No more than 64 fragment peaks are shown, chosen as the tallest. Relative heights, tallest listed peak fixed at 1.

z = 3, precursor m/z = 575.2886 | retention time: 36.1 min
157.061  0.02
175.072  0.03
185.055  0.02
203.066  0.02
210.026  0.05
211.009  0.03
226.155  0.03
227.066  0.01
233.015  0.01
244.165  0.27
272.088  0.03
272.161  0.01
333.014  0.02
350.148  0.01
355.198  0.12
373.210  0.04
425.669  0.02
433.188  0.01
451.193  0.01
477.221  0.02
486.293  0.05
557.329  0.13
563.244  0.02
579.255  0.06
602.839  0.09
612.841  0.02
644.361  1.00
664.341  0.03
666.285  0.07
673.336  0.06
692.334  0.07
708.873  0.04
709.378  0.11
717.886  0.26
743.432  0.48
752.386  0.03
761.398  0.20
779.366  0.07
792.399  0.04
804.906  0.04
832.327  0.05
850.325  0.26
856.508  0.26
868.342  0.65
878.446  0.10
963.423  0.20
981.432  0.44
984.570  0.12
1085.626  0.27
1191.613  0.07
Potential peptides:
  N(+0.98)SSPDHTQIVSAIEPK (confidence 99%)
Calculated monoisotopic mass: 1722.8424 Da | Mass error: +0.9 ppm | Explained intensity: 89% | Precursor neutral mass: 1722.844 Da | Residues whose order the peaks leave open: P4-H6, P15-K16
Peak identities: 644.361 is y6+; 868.342 is b8+; 743.432 is y7+; 981.432 is b9+; 244.165 is y2+; 1085.626 is y10+; 850.325 is b8-H2O+; 717.886 is y13++; 856.508 is y8+; 761.398 is y14++; 963.423 is b9-H2O+; 557.329 is y5+; 355.198 is y3-H2O+; 984.570 is y9+; 709.378 is y13-NH3++; 602.839 is y11-H2O++; 692.334 is internal PDHTQI; 579.255 is internal PDHTQ; 486.293 is y4+; 708.873 is y13-H2O++; 804.906 is y15++; 373.210 is y3+; 272.088 is b3-H2O+; 752.386 is y14-H2O++; 226.155 is y2-H2O+; 175.072 is a2+; 203.066 is b2+; 185.055 is b2-H2O+; 425.669 is b8-H2O++; 451.193 is internal PDHT; 350.148 is internal PDH; 272.161 is internal SAI

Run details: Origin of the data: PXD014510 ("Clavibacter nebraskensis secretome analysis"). Sample from Clavibacter nebraskensis NCPPB 2581. Cells removed by centrifugation and filtration; filtrate concentrated (10 kDa), TCA-acetone precipitation, reduction, alkylation, dialysis, trypsin digestion, C18 desalting; nanoLC (C18, 120 min gradient) Q Exactive. Sample details: material: bacterial secretome; strain: DOAB232 (weakly aggressive); medium: tomato xylem sap (non-host). The proteins underwent trypsin digestion. Instrument of acquisition: Q Exactive.